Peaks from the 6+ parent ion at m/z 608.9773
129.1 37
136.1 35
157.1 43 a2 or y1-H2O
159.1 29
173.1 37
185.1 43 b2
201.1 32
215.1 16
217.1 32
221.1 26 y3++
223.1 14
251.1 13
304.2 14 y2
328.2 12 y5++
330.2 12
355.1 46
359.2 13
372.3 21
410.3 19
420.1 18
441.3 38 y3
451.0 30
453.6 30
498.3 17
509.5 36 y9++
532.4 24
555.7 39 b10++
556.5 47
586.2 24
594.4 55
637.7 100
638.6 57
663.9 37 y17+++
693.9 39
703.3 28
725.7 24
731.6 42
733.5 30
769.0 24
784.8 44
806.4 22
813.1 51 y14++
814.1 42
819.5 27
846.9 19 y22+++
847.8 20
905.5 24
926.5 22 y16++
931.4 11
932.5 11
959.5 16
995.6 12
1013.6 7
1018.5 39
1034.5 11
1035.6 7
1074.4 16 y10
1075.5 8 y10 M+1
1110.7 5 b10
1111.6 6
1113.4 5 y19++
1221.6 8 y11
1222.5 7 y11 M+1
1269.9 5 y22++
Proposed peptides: {"SPSELFAQHIVTIVHHVKEHHFGSSGMTLHER isolated at M+1": "long shot", "SPSELFAQ(deam)HIVTIVHHVKEHHFGSSGMTLHER": "long shot"}
Precursor neutral mass: 3647.820 Da (M+1 peak)

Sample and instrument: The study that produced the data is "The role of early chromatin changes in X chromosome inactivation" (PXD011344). Origin (species): Mus musculus. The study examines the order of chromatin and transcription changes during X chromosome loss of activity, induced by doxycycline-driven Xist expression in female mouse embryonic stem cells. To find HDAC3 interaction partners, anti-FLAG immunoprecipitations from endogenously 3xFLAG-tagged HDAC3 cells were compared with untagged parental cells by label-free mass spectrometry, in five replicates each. Recorded for this sample: strain: TX1072 female embryonic stem cell line or derived clone; material: embryonic stem cell nuclear extract; extract: anti-FLAG immunoprecipitation, on-bead digest. Enzyme used for proteolysis: trypsin. Note that the data were acquired on Orbitrap Fusion with HCD fragmentation. Fragments were measured at unit resolution, so match them within 0.5 m/z.